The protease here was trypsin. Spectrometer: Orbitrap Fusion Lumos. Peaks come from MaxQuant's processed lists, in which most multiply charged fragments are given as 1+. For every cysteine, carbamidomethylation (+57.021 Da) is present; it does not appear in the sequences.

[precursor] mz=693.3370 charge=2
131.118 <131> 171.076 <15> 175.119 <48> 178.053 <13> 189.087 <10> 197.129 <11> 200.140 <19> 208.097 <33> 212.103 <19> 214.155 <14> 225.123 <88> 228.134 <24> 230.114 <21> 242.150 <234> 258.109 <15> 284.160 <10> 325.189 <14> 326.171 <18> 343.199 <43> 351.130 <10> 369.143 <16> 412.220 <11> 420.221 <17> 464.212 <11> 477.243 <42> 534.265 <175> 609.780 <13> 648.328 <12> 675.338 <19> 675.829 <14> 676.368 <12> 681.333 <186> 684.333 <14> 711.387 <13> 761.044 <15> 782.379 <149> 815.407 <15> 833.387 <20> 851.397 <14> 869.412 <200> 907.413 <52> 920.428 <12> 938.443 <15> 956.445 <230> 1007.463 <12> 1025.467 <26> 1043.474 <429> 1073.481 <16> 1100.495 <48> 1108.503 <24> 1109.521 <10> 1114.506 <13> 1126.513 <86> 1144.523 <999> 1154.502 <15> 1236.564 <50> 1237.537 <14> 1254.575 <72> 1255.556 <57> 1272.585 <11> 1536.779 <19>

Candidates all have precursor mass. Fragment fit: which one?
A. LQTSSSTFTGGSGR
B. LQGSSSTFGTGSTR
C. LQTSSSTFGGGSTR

Best fit: C
Ion matches (b and y): 11 for A, 5 for B and 13 for C.

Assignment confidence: 99%
Peaks accounted for:
171.076: TS-H2O internal
175.119: y1+
189.087: TS internal
212.103: QT-H2O internal
214.155: a2+
225.123: b2-NH3+
230.114: QT internal
242.150: b2+
325.189: b3-H2O+
326.171: b3-NH3+
343.199: b3+
412.220: b4-H2O+
420.221: y4+
477.243: y5+
534.265: y6+
681.333: y7+
684.333: prec-H2O++
782.379: y8+
851.397: y9-H2O+
869.412: y9+
938.443: y10-H2O+
956.445: y10+
1025.467: y11-H2O+
1043.474: y11+
1126.513: y12-H2O+
1144.523: y12+
1254.575: y13-H2O+
1255.556: y13-NH3+
1272.585: y13+